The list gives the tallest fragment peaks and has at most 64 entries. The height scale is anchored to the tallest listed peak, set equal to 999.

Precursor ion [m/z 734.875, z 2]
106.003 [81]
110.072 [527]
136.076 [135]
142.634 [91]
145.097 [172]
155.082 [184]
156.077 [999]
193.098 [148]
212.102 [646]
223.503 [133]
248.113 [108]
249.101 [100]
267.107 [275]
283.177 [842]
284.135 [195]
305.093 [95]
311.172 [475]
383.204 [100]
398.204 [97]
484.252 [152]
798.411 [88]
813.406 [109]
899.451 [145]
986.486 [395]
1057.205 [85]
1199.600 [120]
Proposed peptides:
#1 TAPGGVSTTNVTVQH: 99%
Molecular formula: C61H101N19O23
Matched intensity: 70%
Bond coverage: 8 of 14
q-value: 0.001
From protein: Inorganic pyrophosphatase (SMACR_00229, A0A8S9A903)
Protein positions: 326-340
Peptide ends: one end was not made by the enzyme
Assignments:
- 110.072: imm. H
- 145.097: a2
- 155.082: b2-H2O
- 156.077: y1
- 212.102: internal PGG
- 267.107: y2-NH3
- 284.135: y2
- 311.172: internal PGGV
- 383.204: y3
- 398.204: internal PGGVS
- 484.252: y4
- 798.411: y7
- 899.451: y8
- 986.486: y9
- 1199.600: y12

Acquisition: Organism of origin: Sordaria macrospora. The sample: genotype: wild type; medium: SWG medium. Proteolytic enzyme: trypsin. Instrument and fragmentation method: Q Exactive HF, HCD.